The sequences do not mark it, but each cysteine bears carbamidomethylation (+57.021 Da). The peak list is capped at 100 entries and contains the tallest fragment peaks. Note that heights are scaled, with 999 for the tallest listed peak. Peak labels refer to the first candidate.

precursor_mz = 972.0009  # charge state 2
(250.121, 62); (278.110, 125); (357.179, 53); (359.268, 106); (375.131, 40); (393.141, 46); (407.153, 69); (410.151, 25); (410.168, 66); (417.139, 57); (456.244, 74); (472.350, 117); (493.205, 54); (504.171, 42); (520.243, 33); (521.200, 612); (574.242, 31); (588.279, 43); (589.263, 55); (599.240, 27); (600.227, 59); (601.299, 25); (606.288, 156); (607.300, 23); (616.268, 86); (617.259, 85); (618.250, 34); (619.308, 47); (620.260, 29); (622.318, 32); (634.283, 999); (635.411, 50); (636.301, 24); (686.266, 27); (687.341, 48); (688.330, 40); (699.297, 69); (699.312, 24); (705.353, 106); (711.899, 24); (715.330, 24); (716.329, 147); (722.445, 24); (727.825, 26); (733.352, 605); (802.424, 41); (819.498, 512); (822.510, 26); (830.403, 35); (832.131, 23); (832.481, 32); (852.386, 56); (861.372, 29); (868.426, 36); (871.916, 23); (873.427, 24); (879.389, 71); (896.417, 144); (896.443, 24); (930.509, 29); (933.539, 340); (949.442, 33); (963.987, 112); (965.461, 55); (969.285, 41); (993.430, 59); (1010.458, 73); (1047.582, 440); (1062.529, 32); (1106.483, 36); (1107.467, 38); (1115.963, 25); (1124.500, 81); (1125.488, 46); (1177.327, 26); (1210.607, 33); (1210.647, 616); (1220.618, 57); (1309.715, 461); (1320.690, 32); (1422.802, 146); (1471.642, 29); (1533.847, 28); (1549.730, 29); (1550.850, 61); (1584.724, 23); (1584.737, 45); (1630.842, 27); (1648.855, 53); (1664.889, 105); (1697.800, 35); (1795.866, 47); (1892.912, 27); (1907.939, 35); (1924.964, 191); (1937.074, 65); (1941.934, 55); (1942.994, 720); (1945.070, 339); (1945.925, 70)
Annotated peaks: 250.121: a2; 278.110: b2; 357.179: internal DQI; 359.268: y3; 375.131: b3-H2O; 393.141: b3; 407.153: internal YDQ; 456.244: internal DQIV; 472.350: y4; 493.205: a4; 504.171: b4-NH3; 520.243: internal YDQI; 521.200: b4; 606.288: a5; 616.268: b5-H2O; 617.259: b5-NH3; 634.283: b5; 635.411: y5; 705.353: a6; 711.899: y12 2+; 716.329: b6-NH3; 722.445: y6; 733.352: b6; 819.498: y7; 879.389: b7-NH3; 896.417: b7; 933.539: y8; 993.430: b8-NH3; 1010.458: b8; 1047.582: y9; 1106.483: b9-H2O; 1107.467: b9-NH3; 1124.500: b9; 1210.647: y10; 1309.715: y11; 1422.802: y12; 1471.642: b12; 1533.847: y13-NH3; 1550.850: y13; 1584.737: b13; 1648.855: y14-NH3; 1697.800: b14; 1942.994: parent
Sequence: NYDQIVYNNPSYIIVK
Certainty: confident
Modified residues: none
Chemical formula: C90H135N21O27
Calculated monoisotopic mass: 1941.9836 Da
Precursor mass error: +1.9 ppm
Matched intensity: 74%
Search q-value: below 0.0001
Measured neutral mass: 1941.987 Da
Order not fixed by the main ion series: N1-Y2, V15-K16

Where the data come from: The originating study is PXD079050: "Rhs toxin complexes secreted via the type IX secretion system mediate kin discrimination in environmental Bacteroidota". Organism of origin: Chryseobacterium nematophagum. Recorded for this sample: material: culture supernatant (secreted proteins); genotype: wild type; time: overnight culture; extract: TCA precipitation. Proteins were proteolysed with trypsin. Mass spectrometer used: timsTOF HT.